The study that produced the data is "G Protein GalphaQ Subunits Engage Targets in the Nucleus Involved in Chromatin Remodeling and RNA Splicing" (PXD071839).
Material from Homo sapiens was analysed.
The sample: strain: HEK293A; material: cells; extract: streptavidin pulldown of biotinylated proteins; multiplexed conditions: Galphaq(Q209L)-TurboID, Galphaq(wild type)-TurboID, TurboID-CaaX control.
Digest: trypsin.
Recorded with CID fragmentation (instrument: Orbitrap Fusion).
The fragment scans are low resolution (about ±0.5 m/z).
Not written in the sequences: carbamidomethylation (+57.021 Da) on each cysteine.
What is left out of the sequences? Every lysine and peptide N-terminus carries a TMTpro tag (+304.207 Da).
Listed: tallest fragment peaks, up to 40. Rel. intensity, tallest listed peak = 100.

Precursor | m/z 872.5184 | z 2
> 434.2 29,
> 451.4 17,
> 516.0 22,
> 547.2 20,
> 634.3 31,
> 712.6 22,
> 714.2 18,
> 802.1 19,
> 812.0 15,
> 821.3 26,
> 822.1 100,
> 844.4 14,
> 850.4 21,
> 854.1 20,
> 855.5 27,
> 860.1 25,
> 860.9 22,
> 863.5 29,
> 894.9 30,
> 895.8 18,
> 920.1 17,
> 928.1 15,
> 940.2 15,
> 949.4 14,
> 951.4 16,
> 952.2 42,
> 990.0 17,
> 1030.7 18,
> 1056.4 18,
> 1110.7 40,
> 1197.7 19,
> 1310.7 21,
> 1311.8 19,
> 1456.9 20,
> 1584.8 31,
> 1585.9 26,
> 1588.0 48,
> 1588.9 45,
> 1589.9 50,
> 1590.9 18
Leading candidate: ELSPLWLLAELR (confidence 99%)
Calculated monoisotopic mass: 1743.0255 Da | Precursor mass error: -1.9 ppm | Intensity explained: 23% | Bonds covered: 5 of 11 | Organism: Homo sapiens | Neutral mass: 1743.022 Da
Fragment annotation: 434.2 = b1, 547.2 = b2, 634.3 = b3, 844.4 = b5, 863.5 = parent-H2O^2, 1110.7 = y9, 1197.7 = y10, 1310.7 = y11, 1311.8 = y11+i, 1456.9 = b10